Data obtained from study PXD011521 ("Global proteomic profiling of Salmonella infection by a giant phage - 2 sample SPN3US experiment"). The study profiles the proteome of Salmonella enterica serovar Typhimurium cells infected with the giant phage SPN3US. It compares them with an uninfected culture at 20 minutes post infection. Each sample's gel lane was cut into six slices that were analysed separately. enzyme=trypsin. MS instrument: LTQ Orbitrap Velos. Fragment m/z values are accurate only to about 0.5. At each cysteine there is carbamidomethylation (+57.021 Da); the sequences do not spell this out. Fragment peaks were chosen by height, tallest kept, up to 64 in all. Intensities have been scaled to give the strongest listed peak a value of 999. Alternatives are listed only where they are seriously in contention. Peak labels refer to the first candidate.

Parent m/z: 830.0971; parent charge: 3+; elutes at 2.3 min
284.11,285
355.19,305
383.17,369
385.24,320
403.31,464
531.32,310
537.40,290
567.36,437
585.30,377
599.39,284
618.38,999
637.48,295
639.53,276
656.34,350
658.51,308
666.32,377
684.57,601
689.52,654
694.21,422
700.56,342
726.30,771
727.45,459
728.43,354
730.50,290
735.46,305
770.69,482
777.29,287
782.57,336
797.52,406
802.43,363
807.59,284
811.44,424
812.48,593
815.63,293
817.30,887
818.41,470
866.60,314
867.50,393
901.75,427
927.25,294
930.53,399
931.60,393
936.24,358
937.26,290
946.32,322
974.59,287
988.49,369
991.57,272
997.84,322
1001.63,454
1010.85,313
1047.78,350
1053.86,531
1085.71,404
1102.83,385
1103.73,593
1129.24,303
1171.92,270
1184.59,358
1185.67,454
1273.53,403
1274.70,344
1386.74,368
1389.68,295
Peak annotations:
284.11: b_3
383.17: b_4
385.24: y_3-H2O
403.31: y_3
531.32: y_4
618.38: y_5
637.48: b_12 2+
689.52: y_6
694.21: b_13 2+
726.30: b_7
727.45: b_7 isotope
807.59: b_8-H2O
817.30: y_7
818.41: y_7 isotope
927.25: b_18-H2O 2+
930.53: y_8
936.24: b_18 2+
988.49: b_9
1001.63: y_9
1102.83: y_10
1171.92: b_22 2+
1386.74: b_13
Top hit: (+42.01)-GALVDDIVYTIALTAIQASQQQQ - 75% or something else - 25%
Neutral mass: 2487.269 Da